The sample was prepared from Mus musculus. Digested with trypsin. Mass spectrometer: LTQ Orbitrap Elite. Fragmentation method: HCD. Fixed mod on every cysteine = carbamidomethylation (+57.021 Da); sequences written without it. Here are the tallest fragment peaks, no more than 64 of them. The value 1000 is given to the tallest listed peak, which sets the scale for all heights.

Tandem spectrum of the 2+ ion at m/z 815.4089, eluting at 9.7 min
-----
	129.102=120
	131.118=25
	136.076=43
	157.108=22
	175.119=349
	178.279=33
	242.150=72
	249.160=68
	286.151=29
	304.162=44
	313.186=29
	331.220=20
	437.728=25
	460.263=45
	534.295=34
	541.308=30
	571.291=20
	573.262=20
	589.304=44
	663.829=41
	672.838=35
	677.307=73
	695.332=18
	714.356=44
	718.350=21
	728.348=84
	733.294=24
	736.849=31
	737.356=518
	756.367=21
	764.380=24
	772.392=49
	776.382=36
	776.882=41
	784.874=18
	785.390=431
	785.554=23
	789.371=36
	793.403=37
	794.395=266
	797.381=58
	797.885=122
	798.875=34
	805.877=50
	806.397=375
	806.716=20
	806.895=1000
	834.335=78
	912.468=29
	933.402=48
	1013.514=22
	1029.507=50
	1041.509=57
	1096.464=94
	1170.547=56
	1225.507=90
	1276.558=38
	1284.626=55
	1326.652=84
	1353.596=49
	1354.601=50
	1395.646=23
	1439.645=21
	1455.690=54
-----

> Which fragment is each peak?
157.108 -> y1-H2O, 175.119 -> y1, 242.150 -> b2, 286.151 -> y2-H2O, 304.162 -> y2, 313.186 -> b3, 437.728 -> y6++, 460.263 -> y3, 571.291 -> y4-H2O, 589.304 -> y4, 663.829 -> b10++, 718.350 -> y5, 728.348 -> b11++, 756.367 -> b6, 806.397 -> parent-H2O++, 806.895 -> parent-NH3++, 912.468 -> b7, 1013.514 -> a8, 1041.509 -> b8, 1170.547 -> b9, 1326.652 -> b10, 1455.690 -> b11

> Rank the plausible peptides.
LQAQWEREERER [high]

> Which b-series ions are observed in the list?
b2, b3, b6, b7, b8, b9, b10 and b11.